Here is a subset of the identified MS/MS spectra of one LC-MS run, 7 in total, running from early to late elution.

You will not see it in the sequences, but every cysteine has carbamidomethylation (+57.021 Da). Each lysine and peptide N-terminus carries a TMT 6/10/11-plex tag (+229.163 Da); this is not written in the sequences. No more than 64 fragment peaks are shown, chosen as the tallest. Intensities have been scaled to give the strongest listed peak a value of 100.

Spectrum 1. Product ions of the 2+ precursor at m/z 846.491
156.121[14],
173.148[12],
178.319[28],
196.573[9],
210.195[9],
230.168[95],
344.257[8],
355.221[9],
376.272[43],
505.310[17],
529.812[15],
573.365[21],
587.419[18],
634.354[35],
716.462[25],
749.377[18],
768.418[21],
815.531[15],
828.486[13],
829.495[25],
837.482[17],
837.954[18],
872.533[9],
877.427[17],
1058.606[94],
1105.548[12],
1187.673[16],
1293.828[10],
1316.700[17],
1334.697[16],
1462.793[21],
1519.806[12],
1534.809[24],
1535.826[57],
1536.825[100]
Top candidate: KEVQDEEK [99%]
Modified residues: only the fixed ones; Theoretical neutral mass: 1690.9710 Da; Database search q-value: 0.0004; Species: Homo sapiens; Observed mass: 1690.967 Da
Ions assigned:
intact tag	230.168
b5	1058.606
y1	376.272
y3	634.354
b2	716.462
b1	587.419
precursor-17(2+)	837.954
y4	749.377
b7	1316.700
precursor-18(2+)	837.482
y5	877.427
y2	505.310
b6	1187.673
b5(2+)	529.812
b3	815.531
y7	1105.548

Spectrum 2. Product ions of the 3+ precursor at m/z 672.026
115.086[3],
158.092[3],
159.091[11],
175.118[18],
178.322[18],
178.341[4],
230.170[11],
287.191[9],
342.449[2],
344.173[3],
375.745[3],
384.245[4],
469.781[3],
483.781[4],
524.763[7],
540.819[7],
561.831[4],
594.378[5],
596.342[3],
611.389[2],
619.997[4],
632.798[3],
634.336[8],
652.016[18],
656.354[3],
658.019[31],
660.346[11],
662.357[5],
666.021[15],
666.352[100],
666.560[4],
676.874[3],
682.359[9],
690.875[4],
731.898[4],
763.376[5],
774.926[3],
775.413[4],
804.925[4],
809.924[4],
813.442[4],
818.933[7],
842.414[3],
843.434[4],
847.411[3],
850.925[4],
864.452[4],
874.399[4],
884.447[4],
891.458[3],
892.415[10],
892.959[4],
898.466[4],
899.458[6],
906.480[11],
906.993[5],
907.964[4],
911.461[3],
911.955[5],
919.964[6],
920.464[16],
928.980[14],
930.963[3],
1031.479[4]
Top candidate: GPPLRSEREEVSSWR [99%]
Modified residues: only the fixed ones; Theoretical neutral mass: 2013.0595 Da; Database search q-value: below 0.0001; Species: Homo sapiens; Observed mass: 2013.056 Da
Ions assigned:
precursor-17(3+)	666.352
y1	175.118
precursor-18(3+)	666.021
intact tag	230.170
immonium W	159.091
y7	892.415
b1	287.191
b10-17(2+)	682.359
y5	634.336
b13-17(2+)	818.933
y8(2+)	524.763
y6	763.376
b14-17(2+)	911.955
b4	594.378
y7-18	874.399
y14(2+)	864.452
b10(2+)	690.875
y8-17	1031.479
b11-17(2+)	731.898
b7(2+)	483.781
b2	384.245
b12-17(2+)	775.413
b8(2+)	561.831
y1-17	158.092
y2-17	344.173
b14-18(2+)	911.461
b12-18(2+)	774.926
y10(2+)	632.798
b5(2+)	375.745

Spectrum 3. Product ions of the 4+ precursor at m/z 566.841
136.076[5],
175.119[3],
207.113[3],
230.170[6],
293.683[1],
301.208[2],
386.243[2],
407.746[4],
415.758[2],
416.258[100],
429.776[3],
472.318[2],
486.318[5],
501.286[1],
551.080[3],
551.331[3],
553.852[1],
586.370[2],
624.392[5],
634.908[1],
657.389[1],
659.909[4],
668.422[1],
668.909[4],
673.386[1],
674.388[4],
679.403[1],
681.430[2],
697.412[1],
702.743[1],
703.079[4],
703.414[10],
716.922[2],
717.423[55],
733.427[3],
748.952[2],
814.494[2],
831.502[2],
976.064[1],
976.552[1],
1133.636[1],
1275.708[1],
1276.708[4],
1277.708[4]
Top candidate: AAEKLYLADPMKAR [99%]
Modified residues: only the fixed ones; Theoretical neutral mass: 2263.3331 Da; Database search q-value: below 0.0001; Species: Homo sapiens; Observed mass: 2263.335 Da
Ions assigned:
y5(2+)	416.258
b9(2+)	717.423
intact tag	230.170
b5(2+)	486.318
immonium Y	136.076
b7(2+)	624.392
y5-17(2+)	407.746
b8(2+)	659.909
y1	175.119
b4(2+)	429.776
y5	831.502
b1	301.208
b3	501.286
b13(3+)	697.412
y9-18	1275.708

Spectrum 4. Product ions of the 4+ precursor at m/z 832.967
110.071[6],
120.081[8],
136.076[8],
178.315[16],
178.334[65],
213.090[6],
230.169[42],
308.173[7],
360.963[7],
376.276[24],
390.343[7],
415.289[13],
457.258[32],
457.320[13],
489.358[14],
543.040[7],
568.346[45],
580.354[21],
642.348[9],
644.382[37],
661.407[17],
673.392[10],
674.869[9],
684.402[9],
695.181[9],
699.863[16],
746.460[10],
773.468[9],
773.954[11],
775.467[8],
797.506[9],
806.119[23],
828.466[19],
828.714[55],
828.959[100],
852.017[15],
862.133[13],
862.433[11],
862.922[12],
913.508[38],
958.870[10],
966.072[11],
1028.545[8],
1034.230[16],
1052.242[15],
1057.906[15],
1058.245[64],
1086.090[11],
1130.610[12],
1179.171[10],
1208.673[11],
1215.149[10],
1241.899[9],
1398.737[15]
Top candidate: ARPFPDGLAEDIDKGEVSARQELK [90%]
Modified residues: only the fixed ones; Theoretical neutral mass: 3327.8395 Da; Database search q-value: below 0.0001; Species: Homo sapiens; Observed mass: 3327.839 Da
Ions assigned:
precursor-17(4+) isotope	828.959
precursor-17(4+)	828.714
y11(3+)	568.346
intact tag	230.169
b6	913.508
y13(3+)	644.382
b6(2+)	457.258
y1	376.276
y18(3+)	806.119
y8(2+)	580.354
precursor-18(4+)	828.466
b11(2+)	699.863
y11(2+)	852.017
y2	489.358
internal KG	415.289
y18(2+)	1208.673
y13(2+)	966.072
y10(2+)	673.392
y4	746.460
b4-17	684.402
b10(2+)	642.348
immonium F	120.081

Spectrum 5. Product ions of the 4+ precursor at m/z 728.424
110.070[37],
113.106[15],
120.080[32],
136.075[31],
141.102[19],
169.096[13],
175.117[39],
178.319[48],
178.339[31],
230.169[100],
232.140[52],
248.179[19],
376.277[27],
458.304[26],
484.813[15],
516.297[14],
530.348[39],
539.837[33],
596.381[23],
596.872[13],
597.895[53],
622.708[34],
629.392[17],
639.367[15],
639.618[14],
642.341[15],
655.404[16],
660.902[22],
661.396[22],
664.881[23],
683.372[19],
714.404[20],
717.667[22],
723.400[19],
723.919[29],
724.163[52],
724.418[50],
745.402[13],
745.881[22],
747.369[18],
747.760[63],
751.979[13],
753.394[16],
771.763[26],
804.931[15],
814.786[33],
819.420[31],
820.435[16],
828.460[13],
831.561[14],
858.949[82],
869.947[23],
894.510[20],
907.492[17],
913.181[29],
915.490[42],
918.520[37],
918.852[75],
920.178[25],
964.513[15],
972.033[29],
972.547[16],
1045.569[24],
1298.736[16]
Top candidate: AQSLLSTDREASIDILHSIVKR [90%]
Modified residues: only the fixed ones; Theoretical neutral mass: 2909.6704 Da; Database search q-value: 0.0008; Species: Homo sapiens; Observed mass: 2909.667 Da
Ions assigned:
intact tag	230.169
b14(2+)	858.949
y8(2+)	597.895
precursor-17(4+)	724.163
precursor-17(4+) isotope	724.418
b15(2+)	915.490
y1	175.117
immonium H	110.070
y14(3+)	622.708
b16(2+)	972.033
precursor-18(4+)	723.919
b8	1045.569
y9(2+)	655.404
y6(2+)	484.813
y5	831.561
b3	516.297

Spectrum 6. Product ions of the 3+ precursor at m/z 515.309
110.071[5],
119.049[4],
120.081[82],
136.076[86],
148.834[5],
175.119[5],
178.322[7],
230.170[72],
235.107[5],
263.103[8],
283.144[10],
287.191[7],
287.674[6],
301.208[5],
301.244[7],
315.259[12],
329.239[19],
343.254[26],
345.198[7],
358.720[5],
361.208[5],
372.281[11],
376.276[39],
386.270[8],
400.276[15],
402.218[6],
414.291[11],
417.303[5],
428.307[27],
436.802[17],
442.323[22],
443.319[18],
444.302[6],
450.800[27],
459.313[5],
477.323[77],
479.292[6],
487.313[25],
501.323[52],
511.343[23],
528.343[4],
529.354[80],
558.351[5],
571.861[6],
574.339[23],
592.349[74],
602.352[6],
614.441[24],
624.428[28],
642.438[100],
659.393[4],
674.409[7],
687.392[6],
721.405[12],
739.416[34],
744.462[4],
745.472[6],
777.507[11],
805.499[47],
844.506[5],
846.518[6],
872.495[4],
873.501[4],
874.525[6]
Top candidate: LVSLYFDTK [99%]
Modified residues: only the fixed ones; Theoretical neutral mass: 1542.9063 Da; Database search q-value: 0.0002; Species: Homo sapiens; Observed mass: 1542.905 Da
Ions assigned:
b4	642.438
immonium Y	136.076
immonium F	120.081
b3	529.354
y2	477.323
y3	592.349
intact tag	230.170
b5	805.499
y1	376.276
y4	739.416
b4-18	624.428
b1	343.254
a4	614.441
y3-18	574.339
b3-18	511.343
b2	442.323
a1	315.259
y4-18	721.405
a5	777.507
internal FD	263.103
y3-18(2+)	287.674
y4-18(2+)	361.208
internal FD-28	235.107
y2-18	459.313

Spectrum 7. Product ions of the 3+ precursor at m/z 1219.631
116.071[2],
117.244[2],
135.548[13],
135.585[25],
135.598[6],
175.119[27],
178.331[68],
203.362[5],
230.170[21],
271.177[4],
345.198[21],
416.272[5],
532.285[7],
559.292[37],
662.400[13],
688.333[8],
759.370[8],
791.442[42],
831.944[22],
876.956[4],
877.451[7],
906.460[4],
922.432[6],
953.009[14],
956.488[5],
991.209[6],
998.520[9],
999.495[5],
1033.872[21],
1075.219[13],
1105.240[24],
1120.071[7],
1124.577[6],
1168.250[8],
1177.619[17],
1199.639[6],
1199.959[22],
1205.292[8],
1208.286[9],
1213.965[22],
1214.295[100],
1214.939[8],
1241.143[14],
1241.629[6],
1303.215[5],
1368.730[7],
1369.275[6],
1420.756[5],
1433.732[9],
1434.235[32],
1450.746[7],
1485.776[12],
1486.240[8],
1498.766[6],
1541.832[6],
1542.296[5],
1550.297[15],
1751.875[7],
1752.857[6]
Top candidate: DVDEAYMNKVELESRLEGLTDEINFLR [90%]
Modified residues: only the fixed ones; Theoretical neutral mass: 3655.8809 Da; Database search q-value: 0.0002; Species: Homo sapiens; Observed mass: 3655.871 Da
Ions assigned:
y6	791.442
b3	559.292
y1	175.119
y14(2+)	831.944
precursor-17(3+)	1213.965
b1	345.198
intact tag	230.170
y10	1177.619
y16(2+)	953.009
y5	662.400
b21(2+)	1433.732
b5	759.370
b4	688.333
b11(2+) isotope	877.451
y4-17	532.285
b6	922.432
a2	416.272
y7	906.460
y2-17	271.177
b11(2+)	876.956

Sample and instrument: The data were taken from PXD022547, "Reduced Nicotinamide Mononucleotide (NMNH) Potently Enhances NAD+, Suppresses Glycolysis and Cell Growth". The analysed material came from Homo sapiens. Recorded for this sample: material: cultured cells. Enzyme used for proteolysis: trypsin. Mass spectrometer: Orbitrap Fusion Lumos. Fragmentation method: HCD.